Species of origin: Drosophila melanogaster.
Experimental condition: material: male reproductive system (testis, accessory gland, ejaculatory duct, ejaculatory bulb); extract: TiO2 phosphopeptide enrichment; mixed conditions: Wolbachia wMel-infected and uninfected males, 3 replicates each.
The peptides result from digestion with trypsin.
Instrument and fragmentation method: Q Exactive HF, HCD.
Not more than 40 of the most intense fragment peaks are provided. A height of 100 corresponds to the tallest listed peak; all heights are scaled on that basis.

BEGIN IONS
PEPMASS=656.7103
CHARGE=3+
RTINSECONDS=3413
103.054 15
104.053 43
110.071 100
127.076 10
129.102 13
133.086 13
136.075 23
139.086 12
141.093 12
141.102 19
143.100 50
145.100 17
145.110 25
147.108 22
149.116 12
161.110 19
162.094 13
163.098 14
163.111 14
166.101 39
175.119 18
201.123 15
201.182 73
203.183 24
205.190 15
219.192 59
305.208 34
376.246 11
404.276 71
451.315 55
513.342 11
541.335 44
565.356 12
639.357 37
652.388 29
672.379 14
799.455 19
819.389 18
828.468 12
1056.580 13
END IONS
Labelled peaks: 104.053 is immonium M, 110.071 is immonium H, 305.208 is intact tag, 404.276 is b(1), 451.315 is y(1), 513.342 is a(2), 541.335 is b(2), 565.356 is y(2), 652.388 is y(3), 672.379 is b(3), 799.455 is y(4), 828.468 is b(5), 1056.580 is b(7)
Assignment: (itraq8)-VHMVGIDIFSNK(itraq8) (0.99)
Calculated mass: 1967.1124 Da | Matched intensity: 43% | Bonds covered: 9 of 11 | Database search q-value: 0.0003 | Source protein: Eukaryotic translation initiation factor 5A (eEF5, Q9GU68) | Protein's organism: Drosophila melanogaster | Precursor neutral mass: 1967.109 Da